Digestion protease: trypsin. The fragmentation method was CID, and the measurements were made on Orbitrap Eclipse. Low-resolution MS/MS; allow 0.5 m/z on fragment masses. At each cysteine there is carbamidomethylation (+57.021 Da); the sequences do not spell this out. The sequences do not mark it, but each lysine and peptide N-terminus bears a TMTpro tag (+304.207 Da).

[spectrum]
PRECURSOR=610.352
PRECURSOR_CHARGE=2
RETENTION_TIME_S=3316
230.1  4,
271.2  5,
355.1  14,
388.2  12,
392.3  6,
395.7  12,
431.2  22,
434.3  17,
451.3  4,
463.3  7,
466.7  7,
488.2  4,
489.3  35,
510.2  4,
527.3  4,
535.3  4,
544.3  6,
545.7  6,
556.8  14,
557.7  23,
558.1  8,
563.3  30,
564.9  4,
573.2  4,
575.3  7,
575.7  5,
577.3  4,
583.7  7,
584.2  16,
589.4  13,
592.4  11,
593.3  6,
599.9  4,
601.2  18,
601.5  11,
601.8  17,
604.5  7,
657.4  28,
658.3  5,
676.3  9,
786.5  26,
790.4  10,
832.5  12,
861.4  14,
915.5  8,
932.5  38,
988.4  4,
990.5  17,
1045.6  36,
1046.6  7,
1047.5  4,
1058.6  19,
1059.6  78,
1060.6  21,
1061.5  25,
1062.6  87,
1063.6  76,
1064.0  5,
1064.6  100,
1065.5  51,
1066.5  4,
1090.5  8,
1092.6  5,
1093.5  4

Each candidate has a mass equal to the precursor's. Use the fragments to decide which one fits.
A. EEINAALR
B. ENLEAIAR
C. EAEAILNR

EEINAALR, listed as A. Looking at matched b and y ions, we get 10 for A, 5 for B and 3 for C.

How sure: 0.99
Ions assigned: 271.2 is y2-NH3; 434.3 is b1; 527.3 is y5-NH3; 535.3 is a2; 544.3 is y5; 563.3 is b2; 601.2 is precursor-H2O²⁺; 657.4 is y6; 676.3 is b3; 786.5 is y7; 790.4 is b4; 861.4 is b5; 915.5 is b6-NH3; 932.5 is b6; 1045.6 is b7; 1046.6 is b7 13C